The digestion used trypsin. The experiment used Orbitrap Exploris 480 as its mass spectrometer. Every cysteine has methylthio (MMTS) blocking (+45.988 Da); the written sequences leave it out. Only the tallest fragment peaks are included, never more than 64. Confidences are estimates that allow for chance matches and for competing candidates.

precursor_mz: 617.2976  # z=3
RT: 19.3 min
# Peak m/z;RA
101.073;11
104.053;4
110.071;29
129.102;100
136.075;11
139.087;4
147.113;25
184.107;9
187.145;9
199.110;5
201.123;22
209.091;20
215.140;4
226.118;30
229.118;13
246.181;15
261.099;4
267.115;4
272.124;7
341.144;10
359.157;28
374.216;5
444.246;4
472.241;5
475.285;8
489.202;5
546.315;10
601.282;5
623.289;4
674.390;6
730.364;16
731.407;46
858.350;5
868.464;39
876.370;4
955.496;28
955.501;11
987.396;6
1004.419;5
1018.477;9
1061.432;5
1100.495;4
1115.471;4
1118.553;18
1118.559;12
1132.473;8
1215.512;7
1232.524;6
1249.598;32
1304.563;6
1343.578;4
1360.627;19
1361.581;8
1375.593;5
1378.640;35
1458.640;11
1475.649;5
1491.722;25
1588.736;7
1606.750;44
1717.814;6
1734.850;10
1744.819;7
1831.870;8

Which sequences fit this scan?
1) DKDIEMYSHGQATQVK (secure, 99%)

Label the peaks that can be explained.
ion	m/z
y1	147.113
y2	246.181
y4	475.285
y6	674.390
y7	731.407
y8	868.464
y9	955.496
y10	1118.559
y11	1249.598
y12	1378.640
y13	1491.722
y14	1606.750
y15	1734.850
b3	359.157
b4	472.241
b5	601.282
b11	1304.563
b12	1375.593
y1-H2O	129.102
y12-H2O	1360.627
y14-H2O	1588.736
y15-NH3	1717.814
b2-H2O	226.118
b3-H2O	341.144
b13-H2O	1458.640
a4	444.246
internal DI-CO	201.123
internal DI	229.118
internal DIEM	489.202
imm. M	104.053
imm. H	110.071
imm. Y	136.075

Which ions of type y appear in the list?
y1, y2, y4, y6, y7, y8, y9, y10, y11, y12, y13, y14 and y15.